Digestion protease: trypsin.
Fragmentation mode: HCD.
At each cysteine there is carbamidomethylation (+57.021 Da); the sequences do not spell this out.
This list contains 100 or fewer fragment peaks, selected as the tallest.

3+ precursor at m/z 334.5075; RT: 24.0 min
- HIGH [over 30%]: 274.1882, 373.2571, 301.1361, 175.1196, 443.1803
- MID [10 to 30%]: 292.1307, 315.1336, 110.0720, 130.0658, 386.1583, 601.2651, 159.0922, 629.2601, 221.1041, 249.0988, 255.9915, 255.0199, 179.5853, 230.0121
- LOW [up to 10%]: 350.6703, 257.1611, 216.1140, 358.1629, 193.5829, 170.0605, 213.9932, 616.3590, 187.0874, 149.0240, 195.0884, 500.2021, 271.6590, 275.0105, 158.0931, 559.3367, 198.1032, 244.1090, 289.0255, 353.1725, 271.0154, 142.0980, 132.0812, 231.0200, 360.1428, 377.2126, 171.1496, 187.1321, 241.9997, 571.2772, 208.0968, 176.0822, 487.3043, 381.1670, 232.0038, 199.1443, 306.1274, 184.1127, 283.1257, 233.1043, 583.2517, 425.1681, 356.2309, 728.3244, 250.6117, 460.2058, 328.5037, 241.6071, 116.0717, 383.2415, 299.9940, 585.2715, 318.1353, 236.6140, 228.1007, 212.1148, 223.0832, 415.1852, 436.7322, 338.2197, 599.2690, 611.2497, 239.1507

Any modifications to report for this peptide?
Yes: cyclisation to pyroglutamate on the N-terminus.

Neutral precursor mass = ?
1000.501 Da; that is (m/z − 1.00728) times 3.

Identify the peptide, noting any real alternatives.
[-17.0265]-QHHGWVVR
Confidence in the match: 0.99

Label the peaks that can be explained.
ion	m/z
y1 +R	175.1196
y2 +V	274.1882
y3 +V	373.2571
y3^2	187.1321
y4 +W	559.3367
y5 +G	616.3590
y6^2 +H	377.2126
b2 +[-17.0265]-QH	249.0988
b3 +H	386.1583
b3^2	193.5829
b4 +G	443.1803
b5 +W	629.2601
b5^2	315.1336
b6 +V	728.3244
y1-17	158.0931
y2-17	257.1611
y3-17	356.2309
y4-17^2	271.6590
b4-18	425.1681
b5-18	611.2497
b5-18^2	306.1274
a2	221.1041
a3	358.1629
a4	415.1852
a5	601.2651
precursor-18^3	328.5037
internal VV-28	171.1496
internal HG	195.0884
internal VV	199.1443
internal GW-28	216.1140
internal GW	244.1090
internal HGW	381.1670
immonium H	110.0720
immonium W	159.0922